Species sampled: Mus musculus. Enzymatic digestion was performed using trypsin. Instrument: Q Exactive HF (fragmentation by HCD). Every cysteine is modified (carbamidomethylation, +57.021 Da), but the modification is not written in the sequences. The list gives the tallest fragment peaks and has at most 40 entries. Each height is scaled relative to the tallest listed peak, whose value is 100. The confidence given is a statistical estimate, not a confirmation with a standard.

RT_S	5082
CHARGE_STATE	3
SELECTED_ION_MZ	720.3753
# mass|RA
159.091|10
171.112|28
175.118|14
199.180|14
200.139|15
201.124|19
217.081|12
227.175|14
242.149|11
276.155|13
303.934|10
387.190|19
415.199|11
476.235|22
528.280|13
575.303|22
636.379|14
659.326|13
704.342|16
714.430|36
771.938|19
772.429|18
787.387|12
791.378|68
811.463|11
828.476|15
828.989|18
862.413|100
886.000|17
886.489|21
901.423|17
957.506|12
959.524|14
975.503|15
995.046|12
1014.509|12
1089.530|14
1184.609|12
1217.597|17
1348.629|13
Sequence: LGIPMSVLMGANIASEVAEEK
Estimated confidence: 0.99
Alternative assignments: -
Mods: none
Elemental formula: C93H159N23O31S2
Calculated monoisotopic mass: 2158.1014 Da
Cleavages seen: 11 of 20
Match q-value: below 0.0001
Source protein: Glycerol-3-phosphate dehydrogenase [NAD(+)], cytoplasmic (Gpd1, P13707)
Position in protein: 140-160
Organism: Mus musculus
Neutral mass: 2158.104 Da
Stretches of unproven order: L1-G2, I3-L8, G10-A11, A18-E19, E20-K21
Marked peaks: 862.41 -> y8; 791.38 -> y7; 171.11 -> b2; 476.24 -> y4; 575.30 -> y5; 387.19 -> y3-H2O; 1217.60 -> y12; 704.34 -> y6; 975.50 -> y9; 1089.53 -> y10; 276.16 -> y2; 528.28 -> int PMSVL; 1348.63 -> y13; 659.33 -> int PMSVLM; 1184.61 -> b12; 217.08 -> int SE; 1014.51 -> y20-H2O++; 415.20 -> int PMSV; 811.46 -> b8